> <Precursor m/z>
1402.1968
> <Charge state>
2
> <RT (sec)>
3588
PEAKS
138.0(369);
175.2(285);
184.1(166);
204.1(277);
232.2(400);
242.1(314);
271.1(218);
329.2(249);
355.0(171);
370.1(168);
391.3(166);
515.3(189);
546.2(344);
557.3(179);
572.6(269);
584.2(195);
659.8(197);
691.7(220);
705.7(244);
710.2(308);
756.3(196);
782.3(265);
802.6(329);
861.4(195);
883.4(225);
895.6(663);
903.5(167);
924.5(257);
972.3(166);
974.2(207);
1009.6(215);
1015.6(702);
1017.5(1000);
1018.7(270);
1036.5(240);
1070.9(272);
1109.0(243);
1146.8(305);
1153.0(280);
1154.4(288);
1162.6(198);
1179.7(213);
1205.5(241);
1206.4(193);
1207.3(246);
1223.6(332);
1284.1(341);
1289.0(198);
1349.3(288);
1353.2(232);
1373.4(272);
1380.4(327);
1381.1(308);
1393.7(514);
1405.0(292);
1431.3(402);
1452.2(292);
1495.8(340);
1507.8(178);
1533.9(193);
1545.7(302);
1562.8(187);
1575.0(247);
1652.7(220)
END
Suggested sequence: IQQETGGSVDILPLYGDTSQRPSEGR
ID confidence: 90%
PTMs: none
Formula: C118H191N35O44
Share of listed intensity explained: 21%
Bonds covered: 6 of 25
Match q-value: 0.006
Source protein: Isoform 2 of Rho guanine nucleotide exchange factor 11 (ARHGEF11, O15085-2)
Protein positions: 226-251
Taxon: Homo sapiens
Peak assignments:
175.2 → y1
232.2 → y2
242.1 → b2
883.4 → b9-NH3
1015.6 → b10
1017.5 → y9
1018.7 → y9 M+1
1223.6 → b12-H2O
1562.8 → y14

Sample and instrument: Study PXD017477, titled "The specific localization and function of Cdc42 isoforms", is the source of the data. The analysed material came from Homo sapiens. Sample conditions: strain: HEK; material: cell lysate; extract: GFP-Trap immunoprecipitation, on-bead trypsin/LysC digest; time: 2 days after transfection. Protease: trypsin. Spectra were recorded on Orbitrap Fusion using HCD fragmentation. Fragments were measured at unit resolution, so match them within 0.5 m/z.